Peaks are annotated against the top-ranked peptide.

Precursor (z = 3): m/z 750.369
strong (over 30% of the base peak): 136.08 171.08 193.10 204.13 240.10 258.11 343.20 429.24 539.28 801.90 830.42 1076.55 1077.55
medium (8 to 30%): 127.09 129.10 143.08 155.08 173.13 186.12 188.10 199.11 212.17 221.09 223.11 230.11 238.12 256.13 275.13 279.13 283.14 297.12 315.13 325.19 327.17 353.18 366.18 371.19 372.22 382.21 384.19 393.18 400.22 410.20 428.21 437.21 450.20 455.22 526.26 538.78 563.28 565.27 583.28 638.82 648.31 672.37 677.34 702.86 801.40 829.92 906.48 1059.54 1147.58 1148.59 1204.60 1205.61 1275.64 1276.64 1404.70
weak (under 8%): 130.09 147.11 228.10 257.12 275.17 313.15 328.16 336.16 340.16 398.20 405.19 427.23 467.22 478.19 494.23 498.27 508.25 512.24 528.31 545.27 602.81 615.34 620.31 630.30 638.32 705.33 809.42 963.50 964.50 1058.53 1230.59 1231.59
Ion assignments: 129.10: y1-H2O; 130.09: y1-NH3; 136.08: Y immonium; 147.11: y1; 186.12: y2-H2O; 193.10: a2; 204.13: y2; 221.09: b2; 230.11: int(TGA); 238.12: int(GPT-H2O); 240.10: int(P[+15.9949]GS-H2O); 256.13: int(GPT); 257.12: int(GAAG); 258.11: int(P[+15.9949]GS); 275.17: y3; 283.14: int(GPAG); 313.15: int(GPTG); 325.19: int(VGPA); 327.17: int(PTGA); 371.19: int(P[+15.9949]GSI); 372.22: y4; 398.20: int(PTGAA); 405.19: int(P[+15.9949]GPH); 428.21: int(P[+15.9949]GSIG); 429.24: y5; 450.20: a5; 455.22: int(PTGAAG); 478.19: b5; 528.31: y6; 538.78: y12(2+); 602.81: y14(2+); 615.34: y7; 638.32: y15(2+); 672.37: y8; 801.40: y19(2+); 809.42: y9; 829.92: y20(2+); 906.48: y10; 963.50: y11; 1058.53: y12-H2O; 1076.55: y12; 1077.55: y12 isotope; 1147.58: y13; 1148.59: y13 isotope; 1204.60: y14; 1205.61: y14 isotope; 1275.64: y15
Likeliest peptide: GYP[+15.9949]GSIGPTGAAGAP[+15.9949]GPHGSVGPAGK
Confidence: 0.98
Other contenders: none
PTMs: oxidation on P3 and oxidation on P15; Calculated mass: 2248.0873 Da; Share of listed intensity explained: 56%; Source protein: Collagen alpha-2(I) chain (Col1a2, Q01149); Position in protein: 955-980; Observed mass: 2248.085 Da; Order taken from the database: G1-Y2, P3-S5, P8-A11

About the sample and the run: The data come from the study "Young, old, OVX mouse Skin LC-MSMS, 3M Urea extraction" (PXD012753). Species of origin: Mus musculus. The study asks how far estrogen deprivation drives skin ageing by comparing mechanics and composition of skin from young, chronologically aged and ovariectomised mice. Skin proteins were extracted with urea and analysed by label-free LC-MS/MS proteomics. Ventral skin was shaved and minced, then homogenised with beads in urea buffer with DTT and inhibitors. Proteins were digested with immobilised trypsin, reduced, alkylated and desalted. Peptides were run on a C18 nanoLC with an Orbitrap, data-dependent MS/MS. Recorded for this sample: material: ventral skin; extract: urea extraction. The instrument in this experiment was Q Exactive.